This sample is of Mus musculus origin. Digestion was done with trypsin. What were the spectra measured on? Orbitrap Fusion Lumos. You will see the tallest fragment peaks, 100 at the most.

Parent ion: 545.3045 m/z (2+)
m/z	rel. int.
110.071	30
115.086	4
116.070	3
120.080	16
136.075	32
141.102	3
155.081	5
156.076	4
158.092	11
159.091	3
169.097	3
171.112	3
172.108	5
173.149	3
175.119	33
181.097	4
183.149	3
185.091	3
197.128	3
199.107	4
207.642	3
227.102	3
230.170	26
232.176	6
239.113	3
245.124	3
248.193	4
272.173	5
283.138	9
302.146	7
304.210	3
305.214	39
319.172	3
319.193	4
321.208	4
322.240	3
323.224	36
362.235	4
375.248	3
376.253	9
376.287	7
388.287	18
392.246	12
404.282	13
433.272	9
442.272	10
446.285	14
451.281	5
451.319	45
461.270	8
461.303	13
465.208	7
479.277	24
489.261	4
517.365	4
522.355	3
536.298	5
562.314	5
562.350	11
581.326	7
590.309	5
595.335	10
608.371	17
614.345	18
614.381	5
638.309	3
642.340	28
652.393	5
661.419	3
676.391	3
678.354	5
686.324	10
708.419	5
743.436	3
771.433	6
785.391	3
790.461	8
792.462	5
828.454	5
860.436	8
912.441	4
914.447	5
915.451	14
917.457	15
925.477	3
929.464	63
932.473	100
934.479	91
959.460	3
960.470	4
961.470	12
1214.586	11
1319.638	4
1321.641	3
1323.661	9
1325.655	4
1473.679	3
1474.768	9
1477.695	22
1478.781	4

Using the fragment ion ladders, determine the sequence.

Precursor m/z 545.3045 at 2+ works out to 1088.594 Da neutral mass.

y ladder, starting at 19.018 for water plus a proton, read from the C-terminus:
y1 175.119: +156.101 = R
y3 319.172: +144.053 = a gap that may be G + S (this step gives no order)
y? 686.324: +367.152 = a gap (residues unknown)
The gap from the last y ion to the whole peptide (MH+) is 403.28, which corresponds to V with the terminal +304.21

b series (read from the N-terminus; start 1.007, a proton):
b1 404.282: +403.275 = V with the terminal +304.21
b2 461.303: +57.021 = G
b3 608.371: +147.068 = F
b4 771.433: +163.062 = Y
b5 828.454: +57.021 = G
Remaining mass between the last b ion and MH+ - H2O: 243.14 = a gap that may be R + S (this step gives no order)

Between the cleavages of b 828.454 and y 175.119, by the precursor mass: 87.04 = S

Peptide: (tmtpro)-VGFYGSR | calculated mass: 1088.594 Da.

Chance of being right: 98%
Peak assignments: 120.080 [imm F] | 136.075 [imm Y] | 158.092 [y1-NH3] | 175.119 [y1] | 245.124 [y2-NH3] | 302.146 [y3-NH3] | 305.214 [cleaved tag] | 319.172 [y3] | 376.287 [a1] | 404.282 [b1] | 461.303 [b2] | 465.208 [y4-NH3] | 536.298 [prec-H2O²⁺] | 608.371 [b3] | 686.324 [y6] | 743.436 [a4] | 771.433 [b4] | 828.454 [b5]